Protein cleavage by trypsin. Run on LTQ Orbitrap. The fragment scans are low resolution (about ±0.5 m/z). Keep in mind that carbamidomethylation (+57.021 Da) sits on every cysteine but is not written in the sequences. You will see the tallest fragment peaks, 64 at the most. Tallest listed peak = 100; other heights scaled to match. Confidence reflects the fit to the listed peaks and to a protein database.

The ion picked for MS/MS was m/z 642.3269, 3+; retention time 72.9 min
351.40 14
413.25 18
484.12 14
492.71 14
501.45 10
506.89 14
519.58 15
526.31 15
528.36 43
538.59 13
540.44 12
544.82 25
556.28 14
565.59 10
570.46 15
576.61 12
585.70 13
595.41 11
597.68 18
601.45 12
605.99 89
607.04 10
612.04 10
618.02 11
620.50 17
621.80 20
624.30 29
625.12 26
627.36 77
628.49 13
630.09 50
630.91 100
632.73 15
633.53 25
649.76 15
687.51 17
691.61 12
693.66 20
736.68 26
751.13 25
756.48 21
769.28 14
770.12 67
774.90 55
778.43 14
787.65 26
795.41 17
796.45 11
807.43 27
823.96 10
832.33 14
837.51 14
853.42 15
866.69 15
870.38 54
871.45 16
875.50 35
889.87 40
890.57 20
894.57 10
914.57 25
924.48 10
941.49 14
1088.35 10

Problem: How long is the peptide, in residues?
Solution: A total of 17 residues.

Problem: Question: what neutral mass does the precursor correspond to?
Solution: Subtract 1.00728 from the m/z and multiply the result by 3: 1923.959 Da.

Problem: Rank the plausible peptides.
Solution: KQGVLPLTFANESDYDK
Assignment confidence: confident

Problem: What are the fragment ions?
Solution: 540.44 = y4 | 627.36 = y5 | 756.48 = y6 | 870.38 = y7 | 941.49 = y8 | 544.82 = y9^2 | 413.25 = b4 | 526.31 = b5 | 736.68 = b7 | 837.51 = b8 | 528.36 = b10^2 | 585.70 = b11^2 | 693.66 = b13^2 | 751.13 = b14^2 | 889.87 = b16^2 | 853.42 = y7-NH3 | 595.41 = y10^2 or a6 | 628.49 = y5+i | 871.45 = y7+i